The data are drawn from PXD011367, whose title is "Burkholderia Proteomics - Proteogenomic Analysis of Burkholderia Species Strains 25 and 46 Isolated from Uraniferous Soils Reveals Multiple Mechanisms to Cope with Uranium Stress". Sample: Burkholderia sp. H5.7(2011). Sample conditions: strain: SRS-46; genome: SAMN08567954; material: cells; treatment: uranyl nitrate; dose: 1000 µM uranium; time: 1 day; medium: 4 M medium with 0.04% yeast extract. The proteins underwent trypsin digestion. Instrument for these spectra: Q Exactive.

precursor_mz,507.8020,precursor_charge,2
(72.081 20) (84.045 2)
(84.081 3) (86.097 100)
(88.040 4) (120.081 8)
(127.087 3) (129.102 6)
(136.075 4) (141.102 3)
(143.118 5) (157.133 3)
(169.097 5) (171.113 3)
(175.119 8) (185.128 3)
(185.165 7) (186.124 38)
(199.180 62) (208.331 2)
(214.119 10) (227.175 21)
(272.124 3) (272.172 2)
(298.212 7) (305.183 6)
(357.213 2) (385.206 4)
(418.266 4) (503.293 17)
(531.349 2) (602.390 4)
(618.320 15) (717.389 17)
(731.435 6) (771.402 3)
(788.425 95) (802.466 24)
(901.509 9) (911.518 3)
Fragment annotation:
- y1, 175.119
- y4, 503.293
- y5, 618.320
- y6, 717.389
- y7, 788.425
- y8, 901.509
- b2, 227.175
- b3, 298.212
- y7-17, 771.402
- a2, 199.180
- internal-AV-28, 143.118
- internal-IA-28, 157.133
- internal-AV, 171.113
- internal-IA, 185.128
- imm V, 72.081
- imm L/I, 86.097
- imm D, 88.040
Candidate peptides:
1. IIAVDNLTR - 0.99
PTMs: none | Theoretical neutral mass: 1013.5869 Da | Error: +2.5 ppm | Share of listed intensity explained: 72% | Bonds covered: 6 of 8 | Observed mass: 1013.589 Da | Order not fixed by the main ion series: N6-T8
Further peaks fit a co-eluting peptide: NVAEAIISAK, 2+, precursor 508.29. Ions: b2 214.119, y3 305.183, y4 418.266, y5 531.349, y6 602.390, y8 802.466